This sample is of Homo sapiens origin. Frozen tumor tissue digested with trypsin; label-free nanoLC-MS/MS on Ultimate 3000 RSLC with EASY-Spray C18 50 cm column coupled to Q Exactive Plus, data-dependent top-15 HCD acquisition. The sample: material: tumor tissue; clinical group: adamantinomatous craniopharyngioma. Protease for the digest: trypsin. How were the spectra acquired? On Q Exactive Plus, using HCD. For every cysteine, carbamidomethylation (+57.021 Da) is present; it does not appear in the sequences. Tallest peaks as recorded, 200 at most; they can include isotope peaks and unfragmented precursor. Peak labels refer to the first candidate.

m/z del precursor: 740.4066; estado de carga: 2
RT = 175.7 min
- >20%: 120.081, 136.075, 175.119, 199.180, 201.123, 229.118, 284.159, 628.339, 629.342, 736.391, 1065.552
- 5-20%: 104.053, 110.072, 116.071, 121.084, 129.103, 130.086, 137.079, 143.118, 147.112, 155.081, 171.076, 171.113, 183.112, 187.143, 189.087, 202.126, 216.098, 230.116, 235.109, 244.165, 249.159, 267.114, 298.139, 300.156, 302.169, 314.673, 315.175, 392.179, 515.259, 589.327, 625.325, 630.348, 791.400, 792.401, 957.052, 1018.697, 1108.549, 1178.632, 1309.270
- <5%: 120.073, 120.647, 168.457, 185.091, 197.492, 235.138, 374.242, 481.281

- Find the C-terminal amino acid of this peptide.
  K = lysine.

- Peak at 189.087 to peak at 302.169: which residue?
  The gap amounts to 113.082; the matching residue is leucine or isoleucine (L/I) at residue mass 113.084.

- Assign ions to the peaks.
  y1+ +K = 147.112, y3+ +NL = 374.242, y5+ +NT = 589.327, y6+ +F = 736.391, y9+ +DTL = 1065.552, y10+ +I = 1178.632, b2+ +ST = 189.087, b3+ +L = 302.169, y1-H2O+ = 129.103, y1-NH3+ = 130.086, b2-H2O+ = 171.076, b3-H2O+ = 284.159, immonium F = 120.081, immonium F M+1 = 121.084

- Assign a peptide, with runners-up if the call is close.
  1. STLIDTLFNTNLK	99%

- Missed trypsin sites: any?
  It has none.

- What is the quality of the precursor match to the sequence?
  Error +0.4 ppm vs. calculated m/z 740.4063.

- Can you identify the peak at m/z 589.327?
  The identity of the m/z 589.327 peak is y5+: the last 5 residues (NTNLK), charge 1+.